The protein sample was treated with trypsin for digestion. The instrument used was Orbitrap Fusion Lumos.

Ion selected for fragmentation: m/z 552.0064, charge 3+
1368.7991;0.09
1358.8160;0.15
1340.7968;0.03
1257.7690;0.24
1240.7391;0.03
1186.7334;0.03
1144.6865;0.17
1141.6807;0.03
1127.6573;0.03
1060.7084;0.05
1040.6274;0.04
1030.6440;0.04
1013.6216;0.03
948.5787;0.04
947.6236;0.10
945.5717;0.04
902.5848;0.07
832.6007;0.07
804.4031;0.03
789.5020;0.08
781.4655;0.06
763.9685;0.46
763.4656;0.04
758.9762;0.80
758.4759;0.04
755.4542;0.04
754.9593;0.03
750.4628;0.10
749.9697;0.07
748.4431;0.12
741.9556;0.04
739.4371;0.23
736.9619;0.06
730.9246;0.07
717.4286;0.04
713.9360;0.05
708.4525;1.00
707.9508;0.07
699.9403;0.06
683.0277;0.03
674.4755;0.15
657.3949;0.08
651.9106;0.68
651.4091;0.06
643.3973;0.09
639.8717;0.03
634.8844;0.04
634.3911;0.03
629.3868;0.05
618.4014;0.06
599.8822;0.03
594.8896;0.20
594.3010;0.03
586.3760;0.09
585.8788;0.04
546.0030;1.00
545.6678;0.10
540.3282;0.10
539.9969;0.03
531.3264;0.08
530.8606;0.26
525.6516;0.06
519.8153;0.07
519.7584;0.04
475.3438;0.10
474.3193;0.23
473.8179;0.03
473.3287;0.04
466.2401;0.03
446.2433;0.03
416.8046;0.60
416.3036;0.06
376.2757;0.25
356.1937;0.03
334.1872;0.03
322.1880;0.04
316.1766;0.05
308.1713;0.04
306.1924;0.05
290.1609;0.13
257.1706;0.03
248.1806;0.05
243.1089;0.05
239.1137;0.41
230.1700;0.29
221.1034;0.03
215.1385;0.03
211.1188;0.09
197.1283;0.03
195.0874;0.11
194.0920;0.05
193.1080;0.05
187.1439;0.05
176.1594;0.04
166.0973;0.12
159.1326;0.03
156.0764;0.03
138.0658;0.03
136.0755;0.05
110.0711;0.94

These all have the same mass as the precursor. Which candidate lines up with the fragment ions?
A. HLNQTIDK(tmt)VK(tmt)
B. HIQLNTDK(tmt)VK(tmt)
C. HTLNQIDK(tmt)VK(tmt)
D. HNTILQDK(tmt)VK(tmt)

C = HTLNQIDK(tmt)VK(tmt).

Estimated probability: 99%
Assignments: 376.2757 y1; 475.3438 y2; 832.6007 y3; 416.8046 y3²⁺; 947.6236 y4; 474.3193 y4²⁺; 1060.7084 y5; 530.8606 y5²⁺; 594.8896 y6²⁺; 651.9106 y7²⁺; 708.4525 y8²⁺; 758.9762 y9²⁺; 239.1137 b2; 466.2401 b4; 594.3010 b5; 639.8717 b9²⁺; 585.8788 y6-H2O²⁺; 586.3760 y6-NH3²⁺; 643.3973 y7-NH3²⁺; 699.9403 y8-NH3²⁺; 749.9697 y9-H2O²⁺; 750.4628 y9-NH3²⁺; 221.1034 b2-H2O; 334.1872 b3-H2O; 804.4031 b7-H2O; 211.1188 a2; 546.0030 parent-H2O³⁺; 187.1439 internal-TL-CO; 197.1283 internal-TL-H2O; 215.1385 internal-TL; 243.1089 internal-NQ; 356.1937 internal-LNQ; 110.0711 imm(H); 230.1700 cleaved tag